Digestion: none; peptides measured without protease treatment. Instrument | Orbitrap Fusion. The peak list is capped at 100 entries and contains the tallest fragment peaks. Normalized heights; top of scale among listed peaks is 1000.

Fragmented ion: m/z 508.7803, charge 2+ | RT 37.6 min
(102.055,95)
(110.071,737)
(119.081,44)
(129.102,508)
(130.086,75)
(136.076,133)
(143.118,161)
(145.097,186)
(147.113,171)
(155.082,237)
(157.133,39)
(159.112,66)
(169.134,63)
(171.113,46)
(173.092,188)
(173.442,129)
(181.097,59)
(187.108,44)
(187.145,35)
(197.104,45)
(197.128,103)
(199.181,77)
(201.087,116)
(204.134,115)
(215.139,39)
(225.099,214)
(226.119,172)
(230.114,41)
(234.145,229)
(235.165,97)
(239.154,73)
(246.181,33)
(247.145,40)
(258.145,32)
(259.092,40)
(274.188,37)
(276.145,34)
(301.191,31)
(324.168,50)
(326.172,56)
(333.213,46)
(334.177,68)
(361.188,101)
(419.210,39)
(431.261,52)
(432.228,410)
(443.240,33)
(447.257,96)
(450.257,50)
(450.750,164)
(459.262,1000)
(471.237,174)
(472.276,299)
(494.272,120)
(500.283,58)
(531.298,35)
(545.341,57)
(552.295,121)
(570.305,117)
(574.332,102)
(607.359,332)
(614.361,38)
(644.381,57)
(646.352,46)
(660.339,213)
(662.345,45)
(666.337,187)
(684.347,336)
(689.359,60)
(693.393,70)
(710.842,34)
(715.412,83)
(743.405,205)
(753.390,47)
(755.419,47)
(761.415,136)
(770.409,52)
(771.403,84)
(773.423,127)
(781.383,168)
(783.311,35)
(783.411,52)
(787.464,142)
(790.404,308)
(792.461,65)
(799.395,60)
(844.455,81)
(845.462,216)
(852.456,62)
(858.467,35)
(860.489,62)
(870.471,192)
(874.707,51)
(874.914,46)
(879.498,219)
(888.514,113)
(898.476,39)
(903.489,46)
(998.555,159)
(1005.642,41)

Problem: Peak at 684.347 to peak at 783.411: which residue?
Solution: The peaks are 99.064 apart, matching valine (V) with residue mass 99.068.

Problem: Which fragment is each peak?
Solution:
- 110.071: imm(H)
- 129.102: y1-H2O
- 130.086: y1-NH3
- 147.113: y1
- 197.104: a2
- 225.099: b2
- 234.145: y2
- 324.168: b3
- 333.213: y3
- 334.177: internal SVF
- 361.188: internal FVN
- 443.240: a4
- 447.257: y4
- 471.237: b4
- 552.295: b5-H2O
- 570.305: b5
- 666.337: b6-H2O
- 684.347: b6
- 693.393: y6
- 755.419: a7
- 783.411: b7
- 792.461: y7
- 879.498: y8

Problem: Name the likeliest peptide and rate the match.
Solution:
#1 HSVFVNVSK (0.99)

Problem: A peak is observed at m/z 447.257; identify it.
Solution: Peak m/z 447.257 -> y4: the last 4 residues (NVSK), charge 1+.